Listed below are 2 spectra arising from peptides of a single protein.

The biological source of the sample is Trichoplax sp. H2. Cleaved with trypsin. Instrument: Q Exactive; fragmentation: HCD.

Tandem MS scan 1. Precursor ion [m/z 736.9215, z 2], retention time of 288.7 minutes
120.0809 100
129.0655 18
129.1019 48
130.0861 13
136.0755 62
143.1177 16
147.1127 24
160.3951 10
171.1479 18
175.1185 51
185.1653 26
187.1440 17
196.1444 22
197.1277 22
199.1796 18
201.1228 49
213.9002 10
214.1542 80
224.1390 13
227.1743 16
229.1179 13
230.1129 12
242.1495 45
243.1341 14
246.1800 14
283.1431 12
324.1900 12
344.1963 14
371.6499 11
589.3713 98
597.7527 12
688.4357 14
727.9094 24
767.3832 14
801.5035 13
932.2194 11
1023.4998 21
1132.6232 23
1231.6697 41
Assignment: QIVDSELVPVFVK, very strong
Peaks accounted for: imm. F at 120.0809, y1-H2O at 129.1019, y1-NH3 at 130.0861, y1 at 147.1127, VP internal at 197.1277, a2 at 214.1542, b2-H2O at 224.1390, b2 at 242.1495, EL internal at 243.1341, y2 at 246.1800, b3-NH3 at 324.1900, PVF internal at 344.1963, y5 at 589.3713, y6 at 688.4357, prec-H2O++ at 727.9094, b7-H2O at 767.3832, y10 at 1132.6232

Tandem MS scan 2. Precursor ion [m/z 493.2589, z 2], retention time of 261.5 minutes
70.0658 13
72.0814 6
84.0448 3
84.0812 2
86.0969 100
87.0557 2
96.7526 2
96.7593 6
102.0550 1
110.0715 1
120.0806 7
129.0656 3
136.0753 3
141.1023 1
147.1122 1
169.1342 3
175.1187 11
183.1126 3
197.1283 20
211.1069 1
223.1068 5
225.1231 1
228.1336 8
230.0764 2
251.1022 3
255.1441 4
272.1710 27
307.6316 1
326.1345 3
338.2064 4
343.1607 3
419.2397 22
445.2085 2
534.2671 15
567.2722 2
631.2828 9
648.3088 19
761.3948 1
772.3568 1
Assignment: (pyro)-QILNDFPR, very strong
Peaks accounted for: imm. P at 70.0658, a1 at 84.0448, imm. L/I at 86.0969, imm. N at 87.0557, imm. F at 120.0806, y1 at 175.1187, a2 at 197.1283, b2 at 225.1231, LN internal at 228.1336, ND internal at 230.0764, y2-NH3 at 255.1441, y2 at 272.1710, b3 at 338.2064, LND internal at 343.1607, y3 at 419.2397, y4 at 534.2671, b5 at 567.2722, y5-NH3 at 631.2828, y5 at 648.3088, y6 at 761.3948

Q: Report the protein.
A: Importin subunit alpha (TRIADDRAFT_56212, B3RXH6, Trichoplax adhaerens).

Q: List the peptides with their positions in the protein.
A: QIVDSELVPVFVK (111-123), QILNDFPR (153-160).

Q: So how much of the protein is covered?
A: 4% of the sequence (21 out of 533 residues).